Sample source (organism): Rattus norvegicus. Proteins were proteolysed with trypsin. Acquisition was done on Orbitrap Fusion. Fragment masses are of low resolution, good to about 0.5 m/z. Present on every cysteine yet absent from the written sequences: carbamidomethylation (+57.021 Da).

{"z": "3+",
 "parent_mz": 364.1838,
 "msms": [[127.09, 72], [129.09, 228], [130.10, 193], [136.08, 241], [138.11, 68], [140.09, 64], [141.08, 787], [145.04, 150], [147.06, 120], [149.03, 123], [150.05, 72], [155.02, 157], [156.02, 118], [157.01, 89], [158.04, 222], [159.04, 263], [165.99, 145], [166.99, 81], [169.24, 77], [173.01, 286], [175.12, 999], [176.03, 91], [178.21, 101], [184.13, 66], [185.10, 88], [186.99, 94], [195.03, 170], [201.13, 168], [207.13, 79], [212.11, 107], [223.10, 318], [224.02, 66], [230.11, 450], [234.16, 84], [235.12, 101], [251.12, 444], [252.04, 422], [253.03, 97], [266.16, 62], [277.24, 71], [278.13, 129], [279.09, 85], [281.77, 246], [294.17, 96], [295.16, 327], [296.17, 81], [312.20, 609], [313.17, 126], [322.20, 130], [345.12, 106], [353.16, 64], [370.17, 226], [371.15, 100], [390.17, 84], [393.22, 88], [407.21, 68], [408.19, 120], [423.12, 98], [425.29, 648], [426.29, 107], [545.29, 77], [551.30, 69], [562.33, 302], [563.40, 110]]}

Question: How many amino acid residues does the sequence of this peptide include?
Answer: The peptide has 10 residues.

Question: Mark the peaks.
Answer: 175.12 is y1, 312.20 is y2, 425.29 is y3, 562.33 is y4, 186.99 is b2, 390.17 is b8^2+, 407.21 is y3-H2O, 545.29 is y4-NH3, 159.04 is a2, 426.29 is y3 isotope, 563.40 is y4 isotope

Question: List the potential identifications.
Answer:
1. ADGGDIHIHR [highly likely, 95%]

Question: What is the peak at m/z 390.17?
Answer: What appears at m/z 390.17 is b8^2+, namely the first 8 residues (ADGGDIHI), charge 2+.

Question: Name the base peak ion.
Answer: It is y1 at m/z 175.12: the last residue (R), charge 1+.